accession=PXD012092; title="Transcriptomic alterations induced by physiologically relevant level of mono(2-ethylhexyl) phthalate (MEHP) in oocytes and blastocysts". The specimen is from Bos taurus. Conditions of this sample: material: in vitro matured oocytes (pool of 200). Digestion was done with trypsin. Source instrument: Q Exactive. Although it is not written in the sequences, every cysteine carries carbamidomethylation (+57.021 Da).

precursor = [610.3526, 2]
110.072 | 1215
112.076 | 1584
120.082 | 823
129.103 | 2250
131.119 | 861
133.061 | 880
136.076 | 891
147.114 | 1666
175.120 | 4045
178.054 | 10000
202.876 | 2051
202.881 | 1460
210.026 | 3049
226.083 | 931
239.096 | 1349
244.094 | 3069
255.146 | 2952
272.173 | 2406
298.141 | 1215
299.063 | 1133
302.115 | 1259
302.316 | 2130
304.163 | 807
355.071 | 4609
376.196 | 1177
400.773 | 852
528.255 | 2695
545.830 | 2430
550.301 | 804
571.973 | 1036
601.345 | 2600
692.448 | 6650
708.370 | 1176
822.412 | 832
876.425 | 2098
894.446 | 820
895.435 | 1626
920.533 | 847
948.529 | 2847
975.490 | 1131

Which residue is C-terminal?
R, arginine.

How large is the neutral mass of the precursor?
Using (m/z − 1.00728) × 2, the mass is 1218.691 Da.

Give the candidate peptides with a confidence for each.
* ENQRPPLLPR (almost certain)

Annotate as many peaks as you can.
175.120 -> y1; 226.083 -> b2-H2O; 244.094 -> b2; 255.146 -> y2-NH3; 272.173 -> y2; 528.255 -> b4; 545.830 -> y9^2+; 601.345 -> prec-H2O^2+; 692.448 -> y6; 920.533 -> a8; 948.529 -> b8

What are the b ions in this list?
b2, b4 and b8.

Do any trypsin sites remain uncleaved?
None were missed.

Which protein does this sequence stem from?
EMI domain containing 1 (EMID1, A0AAA9SKR0), residues 202 to 211.

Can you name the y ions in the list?
y1, y2, y6 and y9.